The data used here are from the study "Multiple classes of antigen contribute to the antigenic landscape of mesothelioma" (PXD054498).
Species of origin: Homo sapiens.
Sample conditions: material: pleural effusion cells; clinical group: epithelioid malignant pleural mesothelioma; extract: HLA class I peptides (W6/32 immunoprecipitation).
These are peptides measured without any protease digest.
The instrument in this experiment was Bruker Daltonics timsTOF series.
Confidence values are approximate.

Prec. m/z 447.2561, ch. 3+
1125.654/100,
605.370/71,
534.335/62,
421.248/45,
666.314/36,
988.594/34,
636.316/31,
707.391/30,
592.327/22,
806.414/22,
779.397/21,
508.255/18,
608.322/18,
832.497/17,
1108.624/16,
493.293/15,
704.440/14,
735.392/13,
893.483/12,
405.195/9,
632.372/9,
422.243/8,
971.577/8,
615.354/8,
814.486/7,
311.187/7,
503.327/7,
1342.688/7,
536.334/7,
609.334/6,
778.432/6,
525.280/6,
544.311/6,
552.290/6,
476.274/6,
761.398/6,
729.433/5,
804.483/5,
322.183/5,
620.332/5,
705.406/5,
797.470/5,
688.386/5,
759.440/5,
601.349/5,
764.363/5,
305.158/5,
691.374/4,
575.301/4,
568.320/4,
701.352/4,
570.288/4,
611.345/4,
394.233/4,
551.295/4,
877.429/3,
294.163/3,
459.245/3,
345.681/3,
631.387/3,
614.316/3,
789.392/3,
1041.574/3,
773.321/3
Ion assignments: 1125.654 y9, 605.370 y5, 534.335 y4, 421.248 y3, 988.594 y8, 636.316 b5, 707.391 a6, 806.414 b7, 508.255 b4, 608.322 a5, 832.497 y7, 1108.624 y9-NH3, 704.440 y6, 735.392 b6, 971.577 y8-NH3, 609.334 a5 isotope, 778.432 a7, 322.183 y2, 305.158 y2-NH3, 294.163 internal-HR, 789.392 b7-NH3
Assignment: DVHRQVAIVFR (confidence 0.99)
Modified residues: none | Elemental formula: C60H98N20O15 | Explained intensity: 63% | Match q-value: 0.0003 | Observed mass: 1338.746 Da | Order taken from the database: D1-V2, F10-R11